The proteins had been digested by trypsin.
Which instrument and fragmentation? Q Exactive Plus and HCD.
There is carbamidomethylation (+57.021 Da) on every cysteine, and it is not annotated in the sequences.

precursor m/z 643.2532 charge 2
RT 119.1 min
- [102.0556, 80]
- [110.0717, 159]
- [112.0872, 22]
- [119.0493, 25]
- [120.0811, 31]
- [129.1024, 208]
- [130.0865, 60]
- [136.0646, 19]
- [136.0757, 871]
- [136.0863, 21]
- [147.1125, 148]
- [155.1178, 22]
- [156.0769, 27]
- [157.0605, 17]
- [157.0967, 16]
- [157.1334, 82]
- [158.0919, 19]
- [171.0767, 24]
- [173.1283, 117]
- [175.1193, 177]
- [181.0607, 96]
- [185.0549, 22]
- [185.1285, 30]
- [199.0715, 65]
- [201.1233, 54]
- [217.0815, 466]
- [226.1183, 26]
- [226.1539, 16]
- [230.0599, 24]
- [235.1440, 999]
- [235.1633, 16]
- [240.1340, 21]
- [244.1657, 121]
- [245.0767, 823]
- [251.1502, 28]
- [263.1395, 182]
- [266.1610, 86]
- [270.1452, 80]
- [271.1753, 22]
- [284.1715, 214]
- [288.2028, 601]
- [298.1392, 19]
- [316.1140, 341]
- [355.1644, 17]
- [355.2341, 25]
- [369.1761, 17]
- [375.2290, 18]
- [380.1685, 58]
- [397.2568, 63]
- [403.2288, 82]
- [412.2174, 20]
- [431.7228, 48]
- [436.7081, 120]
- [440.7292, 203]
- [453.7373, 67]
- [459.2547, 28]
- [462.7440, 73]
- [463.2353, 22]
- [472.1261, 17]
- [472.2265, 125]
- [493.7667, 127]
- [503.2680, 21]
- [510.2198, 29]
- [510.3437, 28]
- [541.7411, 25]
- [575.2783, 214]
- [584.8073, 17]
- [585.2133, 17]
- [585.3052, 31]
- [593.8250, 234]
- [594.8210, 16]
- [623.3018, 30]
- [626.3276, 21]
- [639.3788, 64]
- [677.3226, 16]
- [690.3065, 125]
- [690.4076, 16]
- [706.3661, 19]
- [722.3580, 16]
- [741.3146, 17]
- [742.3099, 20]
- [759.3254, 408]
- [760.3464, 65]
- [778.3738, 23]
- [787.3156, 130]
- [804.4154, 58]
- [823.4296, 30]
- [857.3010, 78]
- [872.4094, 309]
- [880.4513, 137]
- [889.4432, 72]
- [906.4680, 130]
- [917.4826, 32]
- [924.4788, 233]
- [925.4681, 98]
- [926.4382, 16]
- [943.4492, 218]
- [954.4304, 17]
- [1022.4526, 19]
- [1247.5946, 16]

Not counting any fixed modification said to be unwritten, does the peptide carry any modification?
Yes, the peptide has phosphorylation on S5.

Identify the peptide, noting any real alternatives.
* DEALS[Phospho]DGDDLR, 99%

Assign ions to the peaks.
E immonium (102.0556), R-NH3 immonium (112.0872), y1-NH3 (158.0919), y1 (175.1193), a2 (217.0815), b2 (245.0767), y2-NH3 (271.1753), y2 (288.2028), b3 (316.1140), y7-H3PO4²⁺ (380.1685), y3 (403.2288), y8-H3PO4²⁺ (436.7081), y9-H3PO4²⁺ (472.2265), y5 (575.2783), y6 (690.3065), y7-H3PO4 (759.3254), y7 (857.3010), y8-H3PO4 (872.4094), y9-H3PO4 (943.4492)

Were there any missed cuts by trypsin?
No, none.

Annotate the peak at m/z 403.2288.
The ion y3 accounts for m/z 403.2288: the last 3 residues (DLR), charge 1+.

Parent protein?
DNA repair protein complementing XP-C cells (XPC, Q01831), residues 90 to 100.

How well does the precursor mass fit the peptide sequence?
Computed m/z 643.2508, giving +3.7 ppm error.